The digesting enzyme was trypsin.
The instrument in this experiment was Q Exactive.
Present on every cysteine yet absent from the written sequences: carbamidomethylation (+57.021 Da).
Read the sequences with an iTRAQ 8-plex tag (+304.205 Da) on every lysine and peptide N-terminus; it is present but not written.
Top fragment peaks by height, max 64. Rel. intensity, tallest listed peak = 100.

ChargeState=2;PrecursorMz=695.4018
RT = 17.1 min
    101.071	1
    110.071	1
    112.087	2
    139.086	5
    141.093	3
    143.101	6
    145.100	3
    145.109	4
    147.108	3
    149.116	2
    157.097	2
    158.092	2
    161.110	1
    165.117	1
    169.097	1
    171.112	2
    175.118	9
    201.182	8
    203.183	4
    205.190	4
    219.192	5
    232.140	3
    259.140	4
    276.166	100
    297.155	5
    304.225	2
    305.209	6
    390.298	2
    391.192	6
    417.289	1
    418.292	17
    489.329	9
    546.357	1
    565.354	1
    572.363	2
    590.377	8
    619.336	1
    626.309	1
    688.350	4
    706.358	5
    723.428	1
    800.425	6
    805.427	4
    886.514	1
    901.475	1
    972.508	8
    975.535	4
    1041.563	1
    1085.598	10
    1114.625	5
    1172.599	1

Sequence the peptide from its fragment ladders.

The precursor at m/z 695.4018, charge 2+, has a neutral mass of 1388.789 Da.

Stepping through the y ions from the C-terminus, beginning from water plus a proton (19.018):
y1 175.118: +156.100 = R
y2 276.166: +101.048 = T
y3 391.192: +115.026 = a mass that would fit D
y? 800.425: +409.233 = a gap of unknown composition
y? 901.475: +101.050 = T
y? 972.508: +71.033 = A
Step from the last y ion to MH+: 417.29 = L/I with the terminal +304.21

From the N-terminus, the b series, with one proton (1.007) as its origin:
b1 418.292: +417.285 = L/I with the terminal +304.21
b2 489.329: +71.037 = A
b3 590.377: +101.048 = T
b? 886.514: +296.137 = a gap of unknown composition
b? 1114.625: +228.111 = tentatively D + L/I, or E + V, or M + P, order unknown
Whole peptide (MH+, less water) minus the last b ion: 257.16 = tentatively R + T, order unknown

Given the precursor mass, the b ion at 886.514 and the y ion at 391.192 break bonds that are 113.10 apart: L/I

What the steps support is LAT<296.137>L<115.026>TR; they leave the rest open. Read L as L or I.

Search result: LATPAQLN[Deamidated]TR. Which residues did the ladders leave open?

296.137: PAQ, 296.148 by calculation
115.026: N[Deamidated], 115.027 by calculation
Its calculated mass is 1388.793 Da, and the precursor gives 1388.789.

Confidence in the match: 0.99
Ion assignments:
| m/z | ion |
|---|---|
| 101.07 | immonium Q |
| 112.09 | immonium R-NH3 |
| 158.09 | y(1)-NH3 |
| 169.10 | PA internal |
| 175.12 | y(1) |
| 259.14 | y(2)-NH3 |
| 276.17 | y(2) |
| 297.16 | PAQ internal |
| 305.21 | whole tag |
| 390.30 | a(1) |
| 391.19 | y(3) |
| 418.29 | b(1) |
| 489.33 | b(2) |
| 572.36 | b(3)-H2O |
| 590.38 | b(3) |
| 626.31 | PAQLN[Deamidated]T internal |
| 800.43 | y(7) |
| 886.51 | b(6) |
| 901.48 | y(8) |
| 972.51 | y(9) |
| 1114.63 | b(8) |